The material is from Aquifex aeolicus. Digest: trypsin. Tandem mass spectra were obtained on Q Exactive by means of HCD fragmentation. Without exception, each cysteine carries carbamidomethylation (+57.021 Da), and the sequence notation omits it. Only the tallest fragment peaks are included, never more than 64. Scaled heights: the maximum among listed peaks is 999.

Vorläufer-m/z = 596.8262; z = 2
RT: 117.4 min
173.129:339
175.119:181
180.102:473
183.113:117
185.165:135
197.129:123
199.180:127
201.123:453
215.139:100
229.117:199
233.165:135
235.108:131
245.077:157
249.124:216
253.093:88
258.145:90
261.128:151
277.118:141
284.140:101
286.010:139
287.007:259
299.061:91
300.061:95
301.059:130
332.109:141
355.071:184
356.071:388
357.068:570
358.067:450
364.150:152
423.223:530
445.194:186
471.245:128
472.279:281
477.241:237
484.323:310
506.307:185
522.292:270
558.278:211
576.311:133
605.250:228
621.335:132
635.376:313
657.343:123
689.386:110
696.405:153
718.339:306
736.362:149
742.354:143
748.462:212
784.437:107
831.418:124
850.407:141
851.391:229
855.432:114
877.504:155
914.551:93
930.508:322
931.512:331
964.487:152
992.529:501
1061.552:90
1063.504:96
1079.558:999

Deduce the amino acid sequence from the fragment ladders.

Taking the precursor at m/z 596.8262 with its charge of 2+, we get a neutral mass of 1191.638 Da.

In the y series, reading runs from the C-terminus and begins at water plus a proton (19.018):
y? 423.223: +404.205 = a gap that this step does not resolve
y? 522.292: +99.069 = V
y? 635.376: +113.084 = L/I
y? 748.462: +113.086 = L/I
y? 877.504: +129.042 = E
y? 992.529: +115.025 = D
y? 1079.558: +87.029 = S
Step from the final y ion to the whole peptide (MH+): 113.09 = L/I

Start at 1.007 (a proton) and follow the b series from the N-terminus:
b2 201.123: +200.116 = maybe L/I + S, or T + V; order not shown
b4 445.194: +244.071 = maybe D + E, or M(+15.99) + P; order not shown
b5 558.278: +113.084 = L/I

Together the steps give LSDELLV[404.205], with each open stretch written as its mass. Read L as L or I.

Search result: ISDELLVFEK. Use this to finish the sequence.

FEK accounts for the 404.205 gap (calc. 404.206).
Calculated mass 1191.639 Da; observed 1191.638 Da.

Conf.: confident, 99%
What each peak is: a(2) at 173.129, b(2)-H2O at 183.113, b(2) at 201.123, y(2)-H2O at 258.145, int(SDE) at 332.109, y(3) at 423.223, b(4) at 445.194, int(DELL) at 471.245, y(4) at 522.292, b(5) at 558.278, y(5) at 635.376, y(6) at 748.462, y(7) at 877.504, y(8) at 992.529, y(9)-H2O at 1061.552, y(9) at 1079.558